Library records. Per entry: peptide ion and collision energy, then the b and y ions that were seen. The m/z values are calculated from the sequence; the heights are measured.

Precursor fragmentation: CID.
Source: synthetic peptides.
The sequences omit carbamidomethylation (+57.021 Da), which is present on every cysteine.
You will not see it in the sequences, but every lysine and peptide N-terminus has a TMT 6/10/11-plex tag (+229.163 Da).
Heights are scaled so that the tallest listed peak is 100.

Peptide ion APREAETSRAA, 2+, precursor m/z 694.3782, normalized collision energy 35
253.1401, 2 "y5^2"
301.2073, 14 "b1"
317.1932, 3 "y3"
353.1799, 2 "y7^2"
398.2601, 5 "b2"
404.2252, 5 "y4"
417.7012, 2 "y8^2"
442.2454, 17 "b6^2"
492.7692, 2 "b7^2"
505.2729, 42 "y5"
536.2852, 10 "b8^2"
544.2782, 31 "y10^2"
554.3612, 16 "b3"
614.3358, 63 "b9^2"
634.3155, 13 "y6"
649.8544, 100 "b10^2"
683.4038, 13 "b4"
705.3526, 19 "y7"
754.4409, 5 "b5"
834.3952, 8 "y8"
883.4835, 33 "b6"
984.5312, 5 "b7"
1071.5632, 9 "b8"
1087.5491, 2 "y10"

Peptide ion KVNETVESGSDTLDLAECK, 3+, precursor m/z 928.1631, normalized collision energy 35
343.7519, 11 "b2^2"
376.2757, 44 "y1"
465.2946, 11 "b4^2"
515.8185, 17 "b5^2"
536.3064, 22 "y2"
565.3527, 11 "b6^2"
587.4281, 11 "b1"
629.8740, 44 "b7^2"
647.3315, 11 "y9^2"
665.3490, 44 "y3"
673.3900, 22 "b8^2"
686.4965, 6 "b2"
690.8475, 11 "y10^2"
701.9008, 11 "b9^2"
736.3861, 50 "y4"
745.4167, 17 "b10^2"
762.8743, 11 "y12^2"
800.5394, 11 "b3"
802.9302, 39 "b11^2"
827.3956, 11 "y13^2"
849.4702, 83 "y5"
853.4540, 50 "b12^2"
876.9298, 28 "y14^2"
909.9961, 100 "b13^2"
964.4971, 33 "y6"
967.5096, 44 "b14^2"
991.9749, 6 "y16^2"
1024.0516, 61 "b15^2"
1030.6298, 11 "b5"
1059.5702, 44 "b16^2"
1077.5812, 22 "y7"
1098.5306, 11 "y18^2"
1124.0914, 22 "b17^2"
1129.6981, 11 "b6"
1178.6288, 17 "y8"
1204.1068, 11 "b18^2"
1258.7407, 11 "b7"
1293.6558, 6 "y9"
1380.6879, 6 "y10"
1437.7092, 6 "y11"
1524.7413, 11 "y12"

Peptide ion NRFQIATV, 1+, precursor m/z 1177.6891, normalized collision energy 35
344.2131, 2 "b1"
500.3142, 29 "b2"
647.3827, 37 "b3"
775.4412, 35 "b4"
834.4832, 25 "y7"
888.5253, 29 "b5"
959.5624, 62 "b6"
1060.6101, 100 "b7"

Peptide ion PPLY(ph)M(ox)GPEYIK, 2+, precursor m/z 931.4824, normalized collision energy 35
327.2230, 2 "b1"
376.2757, 100 "y1"
489.3598, 42 "y2"
537.3598, 15 "b3"
541.7913, 2 "y7^2"
652.4232, 85 "y3"
768.3746, 3 "y10^2"
780.3895, 36 "b4"
781.4657, 18 "y4"
878.5185, 57 "y5"
935.5400, 8 "y6"
984.4464, 34 "b6"
1081.4991, 3 "b7"
1082.5753, 16 "y7"
1210.5416, 44 "b8"
1325.6050, 11 "y8"
1373.6050, 33 "b9"
1438.6891, 3 "y9"
1486.6891, 90 "b10"
1535.7418, 19 "y10"